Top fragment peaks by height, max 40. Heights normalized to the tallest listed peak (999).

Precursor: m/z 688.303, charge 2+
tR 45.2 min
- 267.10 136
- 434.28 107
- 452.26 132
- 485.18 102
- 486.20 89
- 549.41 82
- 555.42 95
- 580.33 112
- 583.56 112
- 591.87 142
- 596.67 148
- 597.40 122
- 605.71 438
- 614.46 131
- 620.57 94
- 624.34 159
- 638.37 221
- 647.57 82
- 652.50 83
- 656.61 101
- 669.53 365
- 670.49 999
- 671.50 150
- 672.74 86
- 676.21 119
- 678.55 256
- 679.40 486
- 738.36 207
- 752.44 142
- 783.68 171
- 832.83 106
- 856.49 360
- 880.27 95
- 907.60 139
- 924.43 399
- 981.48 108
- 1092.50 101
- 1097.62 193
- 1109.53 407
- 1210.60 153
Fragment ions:
mz,ion
679.40,p-H2O²⁺
1109.53,b10
924.43,b7
638.37,y6
738.36,b6
624.34,b5
1210.60,b11
752.44,y7
267.10,y2
452.26,y5
981.48,b8
434.28,y5-H2O
1092.50,b10-NH3
First choice: LFSM(+15.99)ENWGGATF (high, 99%)
Modifications: oxidation on M4; Formula: C63H86N14O19S; Explained intensity: 36%; Cleavages seen: 6 of 11; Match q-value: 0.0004; Residues whose order the peaks leave open: L1-E5, G9-A10

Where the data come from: The sample was obtained from Homo sapiens. The sample: strain: HEK293T; material: cells; treatment: bait: MALAT1-targeting guide RNA; method: CARPID proximity labelling, LC-MS/MS. Enzyme: trypsin. Expect fragment mass errors of up to 0.5 m/z.